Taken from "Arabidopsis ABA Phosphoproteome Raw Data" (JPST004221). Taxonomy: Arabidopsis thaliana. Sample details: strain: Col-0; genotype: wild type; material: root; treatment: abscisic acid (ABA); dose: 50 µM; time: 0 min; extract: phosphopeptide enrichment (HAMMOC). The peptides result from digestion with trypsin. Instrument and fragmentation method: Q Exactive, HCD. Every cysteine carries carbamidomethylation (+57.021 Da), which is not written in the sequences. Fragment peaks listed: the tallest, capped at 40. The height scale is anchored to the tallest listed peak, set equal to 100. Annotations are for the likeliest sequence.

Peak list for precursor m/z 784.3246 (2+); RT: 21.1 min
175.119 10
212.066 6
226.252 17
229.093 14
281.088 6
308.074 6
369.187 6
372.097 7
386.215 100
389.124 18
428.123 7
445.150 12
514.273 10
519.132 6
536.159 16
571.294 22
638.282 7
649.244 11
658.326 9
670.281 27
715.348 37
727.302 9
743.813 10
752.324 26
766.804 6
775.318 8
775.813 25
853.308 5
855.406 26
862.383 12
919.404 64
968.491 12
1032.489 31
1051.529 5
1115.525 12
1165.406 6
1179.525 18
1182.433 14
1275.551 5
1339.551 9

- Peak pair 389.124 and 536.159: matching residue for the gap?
  Between the peaks lies a gap of 147.035, matching methionine (M) with oxidation, for which the residue mass is 147.035.

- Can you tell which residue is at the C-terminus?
  Arginine, i.e. R.

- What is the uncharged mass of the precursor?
  A neutral mass of 1566.635 Da follows from (m/z − 1.00728) × 2.

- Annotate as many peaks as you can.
  175.119: y1+ | 212.066: b2-NH3+ | 229.093: b2+ | 308.074: internal CM[Oxidation] | 369.187: y3-NH3+ | 372.097: b3-NH3+ | 386.215: y3+ | 389.124: b3+ | 514.273: y4+ | 519.132: b4-NH3+ | 536.159: b4+ | 571.294: y5+ | 638.282: y12-CH4SO++ | 649.244: b5+ | 658.326: y6+ | 670.281: y12++ | 715.348: y7+ | 727.302: y13++ | 752.324: p-CH4SO++ | 775.318: p-H2O++ | 775.813: p-NH3++ | 855.406: y9-CH4SO+ | 862.383: y8+ | 919.404: y9+ | 968.491: y10-CH4SO+ | 1032.489: y10+ | 1115.525: y11-CH4SO+ | 1165.406: b11-NH3+ | 1179.525: y11+ | 1182.433: b11+ | 1275.551: y12-CH4SO+ | 1339.551: y12+

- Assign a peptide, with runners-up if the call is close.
  NNCM[Oxidation]LGM[Oxidation]GSGQPNR
Reliability: almost certain, 99%

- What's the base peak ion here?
  At m/z 386.215: y3+, corresponding to the last 3 residues (PNR), charge 1+.

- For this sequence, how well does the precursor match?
  The error is +0.6 ppm relative to the theoretical m/z of 784.3241.

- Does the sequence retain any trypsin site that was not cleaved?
  None were missed.

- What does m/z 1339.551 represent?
  At m/z 1339.551 the ion is y12+, which denotes the last 12 residues (CMLGMGSGQPNR), charge 1+.